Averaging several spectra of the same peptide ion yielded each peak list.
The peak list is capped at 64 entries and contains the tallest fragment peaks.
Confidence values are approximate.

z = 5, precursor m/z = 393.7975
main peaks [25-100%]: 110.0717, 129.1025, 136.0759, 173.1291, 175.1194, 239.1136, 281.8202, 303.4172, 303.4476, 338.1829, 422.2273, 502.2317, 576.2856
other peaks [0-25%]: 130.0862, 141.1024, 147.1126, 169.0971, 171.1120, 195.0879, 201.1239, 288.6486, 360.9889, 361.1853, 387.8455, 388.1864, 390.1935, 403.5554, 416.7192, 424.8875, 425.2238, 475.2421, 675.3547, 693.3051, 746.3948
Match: THM(ox)AVHPM(ox)GKPAVTHYR
Confidence: almost certain, 99%
Alternative assignments: n/a
Molecular formula: C85H133N27O23S2
Stretches of unproven order: T1-H2, M3-H6, P7-K10
Assigned peaks:
175.1194	y1
338.1829	y2
475.2421	y3
576.2856	y4
288.6486	y4(2+)
675.3547	y5
746.3948	y6
422.2273	y7(2+)
281.8202	y7(3+)
424.8875	y11(3+)
239.1136	b2
693.3051	b6
390.1935	parent-H2O(5+)
141.1024	PA-CO internal
169.0971	PA internal
171.1120	AV internal
173.1291	VT-CO internal
201.1239	VT internal
110.0717	imm. H
136.0759	imm. Y
425.2238	y11(3+) M+1

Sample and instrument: Sample species: Escherichia coli. Ions fragmented via HCD.